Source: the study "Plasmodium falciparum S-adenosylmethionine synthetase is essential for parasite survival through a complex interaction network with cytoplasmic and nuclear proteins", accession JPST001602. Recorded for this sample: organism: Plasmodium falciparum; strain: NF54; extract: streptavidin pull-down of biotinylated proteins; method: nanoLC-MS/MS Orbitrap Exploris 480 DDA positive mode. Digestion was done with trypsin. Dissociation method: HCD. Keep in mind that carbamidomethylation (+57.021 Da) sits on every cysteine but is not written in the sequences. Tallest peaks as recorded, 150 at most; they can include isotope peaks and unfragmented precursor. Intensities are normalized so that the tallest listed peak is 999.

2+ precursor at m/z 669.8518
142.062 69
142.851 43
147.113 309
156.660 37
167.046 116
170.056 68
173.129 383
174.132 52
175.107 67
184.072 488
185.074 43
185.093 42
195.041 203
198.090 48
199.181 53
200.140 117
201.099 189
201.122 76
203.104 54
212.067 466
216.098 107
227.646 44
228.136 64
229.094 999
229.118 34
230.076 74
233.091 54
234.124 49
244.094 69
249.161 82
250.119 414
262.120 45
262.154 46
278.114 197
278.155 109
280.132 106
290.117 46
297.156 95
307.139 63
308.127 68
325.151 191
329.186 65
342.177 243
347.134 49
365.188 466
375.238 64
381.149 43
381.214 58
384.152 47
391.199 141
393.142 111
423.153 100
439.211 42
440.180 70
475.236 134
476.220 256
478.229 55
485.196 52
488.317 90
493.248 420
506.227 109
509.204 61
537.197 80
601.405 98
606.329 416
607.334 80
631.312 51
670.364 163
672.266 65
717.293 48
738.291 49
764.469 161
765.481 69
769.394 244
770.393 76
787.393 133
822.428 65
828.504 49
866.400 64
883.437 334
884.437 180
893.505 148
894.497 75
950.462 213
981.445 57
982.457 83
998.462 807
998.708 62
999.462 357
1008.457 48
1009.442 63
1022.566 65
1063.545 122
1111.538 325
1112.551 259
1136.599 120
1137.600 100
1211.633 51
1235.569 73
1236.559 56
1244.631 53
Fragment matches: 262.154 = y2 | 375.238 = y3 | 488.317 = y4 | 601.405 = y5 | 764.469 = y6 | 893.505 = y7 | 1022.566 = y8 | 1136.599 = y9 | 203.104 = b2 | 738.291 = b6 | 185.093 = b2-H2O | 175.107 = a2 | 1137.600 = y9 13C
Interpretation: TTNEEYIILSR
Assignment confidence: 90%
Alternative assignments: none
Modifications: none; Elemental formula: C58H95N15O21; Theoretical neutral mass: 1337.6827 Da; Matched intensity: 8%; Bonds covered: 8 of 10; Precursor neutral mass: 1337.689 Da
Probable co-eluting peptide: NNLDNYIQSMK, 2+, precursor 670.32. Ions: 147.113 = y1 | 229.094 = b2 | 278.155 = y2 | 342.177 = b3 | 365.188 = y3 | 493.248 = y4 | 606.329 = y5 | 769.394 = y6 | 883.437 = y7 | 998.462 = y8